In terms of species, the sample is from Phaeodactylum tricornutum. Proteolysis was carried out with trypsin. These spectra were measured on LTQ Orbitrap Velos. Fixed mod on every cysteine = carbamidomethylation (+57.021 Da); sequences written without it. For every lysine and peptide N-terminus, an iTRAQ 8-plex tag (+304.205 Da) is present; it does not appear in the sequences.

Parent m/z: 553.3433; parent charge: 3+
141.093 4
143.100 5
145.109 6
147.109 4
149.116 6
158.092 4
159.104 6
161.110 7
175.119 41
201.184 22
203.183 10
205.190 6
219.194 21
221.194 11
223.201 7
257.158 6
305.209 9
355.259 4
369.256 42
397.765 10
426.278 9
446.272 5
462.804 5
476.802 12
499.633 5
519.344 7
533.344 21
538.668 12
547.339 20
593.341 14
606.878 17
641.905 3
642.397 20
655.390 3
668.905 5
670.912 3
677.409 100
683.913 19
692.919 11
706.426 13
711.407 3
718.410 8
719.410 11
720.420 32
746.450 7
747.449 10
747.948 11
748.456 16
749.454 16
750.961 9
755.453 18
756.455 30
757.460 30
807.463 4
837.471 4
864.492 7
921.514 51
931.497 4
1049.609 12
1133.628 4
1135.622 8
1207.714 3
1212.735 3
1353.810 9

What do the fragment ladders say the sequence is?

The neutral mass calculated from the precursor m/z 553.3433 and charge 3+ is 1657.008 Da.

Here is the y series, read from the C-terminus and starting from water plus a proton (19.018):
y1 175.119: +156.101 = R
y(n) 446.272: +271.153 = unidentified residues
y(n) 593.341: +147.069 = F
y(n) 706.426: +113.085 = L/I
y(n) 807.463: +101.037 = T
y(n) 864.492: +57.029 = G
y(n) 921.514: +57.022 = G
Final y -> MH+: 736.50 = K(+304.21) with the terminal +304.21

These steps get as far as KGGTLF[gap 271.153]R, leaving the gaps open. L is written for L/I.

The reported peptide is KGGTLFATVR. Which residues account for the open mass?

The gap of 271.153 is ATV, calculated 271.153.
Its calculated mass is 1657.014 Da, and the precursor gives 1657.008.

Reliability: 0.99
Assigned peaks:
- 158.092: y1-17
- 175.119: y1
- 257.158: y2-17
- 305.209: tag ion
- 369.256: b1^2+
- 397.765: b2^2+
- 426.278: b3^2+
- 446.272: y4
- 476.802: b4^2+
- 533.344: b5^2+
- 547.339: p-18^3+
- 593.341: y5
- 606.878: b6^2+
- 642.397: b7^2+
- 683.913: b8-18^2+
- 692.919: b8^2+
- 706.426: y6
- 807.463: y7
- 864.492: y8
- 921.514: y9
- 1212.735: b6